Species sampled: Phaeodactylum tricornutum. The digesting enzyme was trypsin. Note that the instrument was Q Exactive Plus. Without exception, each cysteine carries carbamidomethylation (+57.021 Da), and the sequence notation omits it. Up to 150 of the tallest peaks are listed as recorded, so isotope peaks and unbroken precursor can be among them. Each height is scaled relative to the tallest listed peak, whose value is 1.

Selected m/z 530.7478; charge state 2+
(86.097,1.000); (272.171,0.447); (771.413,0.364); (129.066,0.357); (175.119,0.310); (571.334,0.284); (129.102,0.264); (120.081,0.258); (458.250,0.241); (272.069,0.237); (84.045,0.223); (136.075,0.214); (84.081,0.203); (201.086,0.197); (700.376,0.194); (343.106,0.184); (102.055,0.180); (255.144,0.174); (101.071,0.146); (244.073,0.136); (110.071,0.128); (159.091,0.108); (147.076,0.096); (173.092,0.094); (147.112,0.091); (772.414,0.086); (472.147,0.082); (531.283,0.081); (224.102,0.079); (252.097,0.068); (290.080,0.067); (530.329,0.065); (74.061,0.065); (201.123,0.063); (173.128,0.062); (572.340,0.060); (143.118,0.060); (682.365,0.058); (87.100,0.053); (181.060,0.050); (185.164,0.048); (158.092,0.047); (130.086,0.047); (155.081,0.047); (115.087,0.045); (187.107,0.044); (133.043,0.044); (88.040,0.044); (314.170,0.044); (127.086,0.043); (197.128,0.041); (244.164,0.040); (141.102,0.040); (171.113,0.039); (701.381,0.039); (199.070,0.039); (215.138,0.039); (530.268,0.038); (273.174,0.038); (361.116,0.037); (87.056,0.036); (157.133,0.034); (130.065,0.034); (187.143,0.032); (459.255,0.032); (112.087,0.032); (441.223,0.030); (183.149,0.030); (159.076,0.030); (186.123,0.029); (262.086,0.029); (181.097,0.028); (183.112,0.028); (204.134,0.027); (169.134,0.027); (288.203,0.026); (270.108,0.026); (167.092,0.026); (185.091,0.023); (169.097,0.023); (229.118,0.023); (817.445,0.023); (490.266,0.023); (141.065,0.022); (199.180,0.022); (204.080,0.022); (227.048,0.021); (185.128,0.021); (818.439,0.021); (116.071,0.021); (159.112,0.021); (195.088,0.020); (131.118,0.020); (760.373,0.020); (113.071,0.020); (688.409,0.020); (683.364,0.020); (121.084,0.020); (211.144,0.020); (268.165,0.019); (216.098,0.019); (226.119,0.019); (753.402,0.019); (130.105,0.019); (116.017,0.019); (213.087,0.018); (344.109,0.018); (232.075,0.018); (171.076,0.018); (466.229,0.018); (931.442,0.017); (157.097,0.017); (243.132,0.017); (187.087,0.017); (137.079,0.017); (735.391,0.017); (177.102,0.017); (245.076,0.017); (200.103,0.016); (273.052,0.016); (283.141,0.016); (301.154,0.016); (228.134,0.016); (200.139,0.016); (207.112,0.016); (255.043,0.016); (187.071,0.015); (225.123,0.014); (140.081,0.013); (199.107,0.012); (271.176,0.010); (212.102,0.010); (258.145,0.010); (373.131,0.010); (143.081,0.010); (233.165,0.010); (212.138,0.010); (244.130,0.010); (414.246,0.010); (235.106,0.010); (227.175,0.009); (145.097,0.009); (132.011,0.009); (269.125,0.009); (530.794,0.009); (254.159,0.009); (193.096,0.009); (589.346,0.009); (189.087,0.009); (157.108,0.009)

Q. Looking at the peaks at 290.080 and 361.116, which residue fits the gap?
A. gap=71.036; residue=alanine (A); residue mass=71.037

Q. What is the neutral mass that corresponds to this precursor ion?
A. The expression (m/z − 1.00728) × 2 evaluates to 1059.481 Da.

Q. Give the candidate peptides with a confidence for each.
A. ECAELWPR
Estimated confidence: 99%

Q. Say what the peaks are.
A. 84.045 immonium E-18; 86.097 immonium L/I; 87.100 immonium L/I+i; 102.055 a1; 112.087 immonium R-17; 133.043 immonium C(cam); 157.108 y1-18; 158.092 y1-17; 159.091 immonium W; 173.092 AE-28 internal; 175.119 y1; 201.086 AE internal; 204.080 CA-28 internal; 215.138 EL-28 internal; 225.123 EL-18 internal; 232.075 CA internal; 243.132 EL internal; 254.159 y2-18; 255.144 y2-17; 262.086 a2; 272.069 b2-18; 272.171 y2; 273.174 y2+i; 290.080 b2; 314.170 AEL internal; 343.106 b3-18; 344.109 b3-18+i; 361.116 b3; 441.223 y3-17; 458.250 y3; 459.255 y3+i; 466.229 y7^2; 472.147 b4-18; 571.334 y4; 572.340 y4+i; 682.365 y5-18; 683.364 y5-18+i; 700.376 y5; 701.381 y5+i; 753.402 y6-18; 771.413 y6; 772.414 y6+i; 931.442 y7

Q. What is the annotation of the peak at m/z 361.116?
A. m/z 361.116 is b3: the first 3 residues (ECA), charge 1+.

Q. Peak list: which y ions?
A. y1, y2, y3, y4, y5, y6 and y7.

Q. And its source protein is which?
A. 60S ribosomal protein L23 (rpl14, B7GDH3), residues 127 to 134.

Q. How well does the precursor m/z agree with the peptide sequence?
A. The error is +0.3 ppm relative to the theoretical m/z of 530.7477.